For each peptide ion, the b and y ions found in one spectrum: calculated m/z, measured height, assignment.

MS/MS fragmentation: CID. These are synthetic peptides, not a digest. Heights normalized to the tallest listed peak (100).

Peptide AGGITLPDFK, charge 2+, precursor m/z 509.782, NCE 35
186.087 : 4 b3
294.181 : 25 y2
299.171 : 26 b4
400.219 : 9 b5
409.208 : 1 y3
417.242 : 2 y7^2
445.753 : 4 y8^2
474.263 : 2 y9^2
619.345 : 21 y5
720.393 : 100 y6
725.383 : 7 b8
833.477 : 2 y7
872.451 : 3 b9
890.498 : 5 y8

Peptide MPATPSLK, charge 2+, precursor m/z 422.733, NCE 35
229.101 : 5 b2
300.138 : 5 b3
357.213 : 100 y7^2
401.185 : 3 b4
444.282 : 6 y4
545.329 : 7 y5
616.366 : 35 y6
698.354 : 2 b7
713.419 : 85 y7

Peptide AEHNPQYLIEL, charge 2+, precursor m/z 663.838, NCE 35
261.145 : 11 y2
374.229 : 7 y3
452.189 : 3 b4
477.227 : 14 b8^2
487.313 : 5 y4
533.769 : 38 b9^2
598.291 : 100 b10^2
650.376 : 4 y5
677.300 : 7 b6
840.363 : 11 b7
875.487 : 3 y7
953.448 : 23 b8
1066.532 : 60 b9
1195.574 : 1 b10

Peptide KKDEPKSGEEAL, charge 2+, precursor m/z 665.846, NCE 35
372.224 : 16 b3
501.267 : 33 b4
537.751 : 3 y10^2
564.780 : 21 b10^2
598.320 : 2 b5
600.299 : 100 b11^2
601.799 : 35 y11^2
605.278 : 5 y6
726.414 : 15 b6
813.446 : 5 b7
830.425 : 37 y8
959.468 : 13 y9
999.511 : 6 b9
1074.495 : 33 y10
1128.553 : 4 b10
1199.590 : 2 b11
1202.590 : 6 y11

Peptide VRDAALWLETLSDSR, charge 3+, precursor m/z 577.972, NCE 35
175.119 : 2 y1
262.151 : 30 y2
339.674 : 3 y6^2
371.204 : 2 b3
377.178 : 37 y3
404.196 : 6 y7^2
406.724 : 11 b7^2
442.241 : 2 b4
460.738 : 7 y8^2
463.266 : 30 b8^2
464.210 : 99 y4
513.278 : 8 b5
527.788 : 45 b9^2
553.777 : 5 y9^2
626.362 : 48 b6
634.854 : 100 b11^2
678.342 : 81 y6
735.883 : 18 b13^2
779.399 : 4 b14^2
807.384 : 23 y7
812.441 : 18 b7
816.921 : 3 y14^2
920.468 : 3 y8
925.525 : 9 b8
1054.568 : 3 b9

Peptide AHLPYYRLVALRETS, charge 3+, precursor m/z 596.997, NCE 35
209.103 : 13 b2
322.187 : 20 b3
557.314 : 2 b9^2
676.362 : 2 y6
685.875 : 1 y11^2
734.401 : 85 y12^2
790.943 : 100 y13^2
791.946 : 29 b13^2

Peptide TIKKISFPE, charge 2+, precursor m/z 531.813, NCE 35
215.139 : 15 b2
245.113 : 100 y2
343.234 : 5 b3
392.182 : 17 y3
409.760 : 1 b7^2
424.747 : 66 y7^2
458.287 : 12 b8^2
471.329 : 6 b4
479.214 : 5 y4
481.289 : 11 y8^2
584.413 : 11 b5
592.298 : 3 y5
671.445 : 13 b6
720.393 : 27 y6
818.513 : 63 b7
848.488 : 83 y7

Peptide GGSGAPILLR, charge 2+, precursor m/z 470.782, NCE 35
175.119 : 2 y1
202.082 : 2 b3
288.203 : 4 y2
306.216 : 3 y5^2
330.141 : 35 b5
401.287 : 3 y3
413.761 : 10 y8^2
540.278 : 2 b7
611.424 : 100 y5
653.362 : 3 b8
682.461 : 4 y6
739.482 : 5 y7
766.446 : 3 b9